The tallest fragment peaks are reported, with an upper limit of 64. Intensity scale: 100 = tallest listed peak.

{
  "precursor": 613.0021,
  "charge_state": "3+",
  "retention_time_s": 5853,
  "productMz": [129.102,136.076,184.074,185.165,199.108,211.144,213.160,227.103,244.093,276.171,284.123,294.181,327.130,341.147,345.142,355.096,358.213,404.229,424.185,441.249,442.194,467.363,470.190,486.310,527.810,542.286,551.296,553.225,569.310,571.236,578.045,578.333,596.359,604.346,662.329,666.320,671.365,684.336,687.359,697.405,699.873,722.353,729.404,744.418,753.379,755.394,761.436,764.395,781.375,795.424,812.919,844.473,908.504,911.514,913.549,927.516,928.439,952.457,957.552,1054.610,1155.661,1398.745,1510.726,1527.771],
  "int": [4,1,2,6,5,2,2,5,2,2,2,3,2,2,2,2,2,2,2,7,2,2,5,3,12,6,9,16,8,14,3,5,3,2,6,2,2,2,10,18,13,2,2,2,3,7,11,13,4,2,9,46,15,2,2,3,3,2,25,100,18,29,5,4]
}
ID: VLPEGGETPLFKQFFK
Posterior probability: 80%
Alternatives: VLPEGGETPIFKQFFK - 20%
These differ only by I and L, which have the same mass.
Measured neutral mass: 1835.984 Da
Peak labels, assuming the first:
ion	m/z
y8	1054.610
y6	844.473
y12	1398.745
y7	957.552
y5	697.405
y9	1155.661
int(PEGGET)	571.236
y12^2	699.873
y13^2	764.395
y8^2	527.810
int(PLFKQF)	761.436
y4-H2O	551.296
y14^2	812.919
y4	569.310
y13-H2O^2	755.394
y3	441.249
y14^3	542.286
a2	185.165
int(TP)	199.108
int(PE)	227.103
int(PEGGE)	470.190
y9^2	578.333
y13	1527.771
y1-H2O	129.102
int(PLFK)	486.310
y2	294.181
int(FKQ)	404.229
int(GGET)	345.142
b2	213.160
y2-H2O	276.171
int(EGG)	244.093
int(LP)	211.144
int(PEGG)	341.147
int(PEG)	284.123
y11^2	671.365
int(PLF)	358.213

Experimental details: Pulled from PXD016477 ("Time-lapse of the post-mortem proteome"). Sample species: Mus musculus. The sample: strain: CBB6F1; material: mandible (dentary); genotype: wild type; treatment: post-mortem at 21 °C; time: 24 h post-mortem. Peptides were generated by digestion with trypsin. MS used: Q Exactive.